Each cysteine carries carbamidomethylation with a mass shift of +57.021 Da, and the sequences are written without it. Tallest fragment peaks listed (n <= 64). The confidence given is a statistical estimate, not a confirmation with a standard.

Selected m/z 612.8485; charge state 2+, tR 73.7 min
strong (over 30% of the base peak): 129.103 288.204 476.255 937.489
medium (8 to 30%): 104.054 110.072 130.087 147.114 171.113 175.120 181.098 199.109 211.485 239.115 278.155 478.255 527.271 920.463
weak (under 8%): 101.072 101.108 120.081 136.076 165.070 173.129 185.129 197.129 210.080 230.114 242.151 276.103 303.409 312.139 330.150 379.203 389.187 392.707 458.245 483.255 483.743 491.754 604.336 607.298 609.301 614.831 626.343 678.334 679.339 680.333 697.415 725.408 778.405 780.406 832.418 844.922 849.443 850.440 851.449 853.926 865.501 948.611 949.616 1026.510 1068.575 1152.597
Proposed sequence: RGIANNVPDLR (confidence 98%)
Calculated mass: 1223.6735 Da; Precursor mass error: +7.3 ppm; From protein: L-2-hydroxyglutarate dehydrogenase, mitochondrial (L2HGDH, Q9VJ28); Position in protein: 149-159; Protein's organism: Drosophila melanogaster; Measured neutral mass: 1223.682 Da
Interpreted peaks: y1 = 175.120, y2 = 288.204, y10 = 1068.575, b6 = 626.343, b7 = 725.408, b9 = 937.489, y4-NH3 = 483.255, b9-NH3 = 920.463, a7 = 697.415, p-NH3(2+) = 604.336, int. GIA = 242.151

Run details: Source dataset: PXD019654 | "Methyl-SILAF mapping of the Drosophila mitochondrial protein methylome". Derived from Drosophila melanogaster. enzyme=trypsin. Method used for fragmentation: HCD.